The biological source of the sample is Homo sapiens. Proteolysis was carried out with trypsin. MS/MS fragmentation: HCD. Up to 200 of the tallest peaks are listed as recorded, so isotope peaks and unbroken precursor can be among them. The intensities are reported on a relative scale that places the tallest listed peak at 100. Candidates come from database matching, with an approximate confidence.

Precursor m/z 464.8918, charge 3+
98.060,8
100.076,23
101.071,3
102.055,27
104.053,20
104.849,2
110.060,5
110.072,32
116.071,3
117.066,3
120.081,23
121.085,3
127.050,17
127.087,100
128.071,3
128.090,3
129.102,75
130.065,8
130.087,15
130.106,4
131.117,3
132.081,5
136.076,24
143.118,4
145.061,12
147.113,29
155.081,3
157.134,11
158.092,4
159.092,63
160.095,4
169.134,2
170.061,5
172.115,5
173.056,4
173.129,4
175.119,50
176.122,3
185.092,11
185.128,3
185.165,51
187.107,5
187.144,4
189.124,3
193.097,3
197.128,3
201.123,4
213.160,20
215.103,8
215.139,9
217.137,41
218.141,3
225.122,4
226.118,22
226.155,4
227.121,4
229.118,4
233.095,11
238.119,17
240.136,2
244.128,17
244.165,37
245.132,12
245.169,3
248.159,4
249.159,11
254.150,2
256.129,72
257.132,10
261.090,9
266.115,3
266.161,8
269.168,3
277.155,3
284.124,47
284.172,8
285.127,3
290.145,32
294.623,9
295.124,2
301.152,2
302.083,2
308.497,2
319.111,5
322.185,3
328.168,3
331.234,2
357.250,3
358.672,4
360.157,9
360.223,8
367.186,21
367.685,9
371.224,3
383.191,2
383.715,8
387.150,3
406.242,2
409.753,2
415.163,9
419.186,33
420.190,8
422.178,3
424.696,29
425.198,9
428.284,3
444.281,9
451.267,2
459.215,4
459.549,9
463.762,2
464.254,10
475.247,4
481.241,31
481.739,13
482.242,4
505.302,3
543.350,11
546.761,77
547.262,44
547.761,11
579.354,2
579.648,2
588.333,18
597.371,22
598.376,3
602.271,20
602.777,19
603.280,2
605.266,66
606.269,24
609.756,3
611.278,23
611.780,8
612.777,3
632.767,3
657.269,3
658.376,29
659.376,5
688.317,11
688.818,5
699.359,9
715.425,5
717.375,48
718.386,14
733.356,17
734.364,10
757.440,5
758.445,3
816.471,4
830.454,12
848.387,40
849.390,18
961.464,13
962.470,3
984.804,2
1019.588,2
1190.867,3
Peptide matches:
  [+43.0058]-KEMIDKWEDR [99%]
Elemental formula: C59H93N17O20S; Precursor mass error: +2.3 ppm; Explained intensity: 41%; Bonds covered: 9 of 9; Protein match: Spectrin beta chain, non-erythrocytic 1 (SPTBN1, Q01082); Protein positions: 2000-2009; Taxon: Homo sapiens
Peak annotations:
- immonium E, 102.055
- immonium M, 104.053
- y1-NH3, 158.092
- immonium W, 159.092
- immonium W isotope, 160.095
- y1, 175.119
- y1 isotope, 176.122
- b2-NH3, 284.124
- b2-NH3 isotope, 285.127
- y2, 290.145
- y4-NH3^2+, 294.623
- y4-NH3^2+ isotope, 295.124
- b2, 301.152
- y5-NH3^2+, 358.672
- int. MID, 360.157
- y5^2+, 367.186
- y5^2+ isotope, 367.685
- b3-NH3, 415.163
- y3, 419.186
- y3 isotope, 420.190
- y6^2+, 424.696
- y6^2+ isotope, 425.198
- precursor-NH3^3+, 459.215
- y7^2+, 481.241
- y7^2+ isotope, 481.739
- y7^2+ 2nd isotope, 482.242
- y8^2+, 546.761
- y8^2+ isotope, 547.262
- y8^2+ 2nd isotope, 547.761
- y9-H2O^2+, 602.271
- y9-H2O^2+ isotope, 602.777
- y9-H2O^2+ 2nd isotope, 603.280
- y4, 605.266
- y4 isotope, 606.269
- y9^2+, 611.278
- y9^2+ isotope, 611.780
- y5, 733.356
- y5 isotope, 734.364
- y6, 848.387
- y6 isotope, 849.390
- y7, 961.464
- y7 isotope, 962.470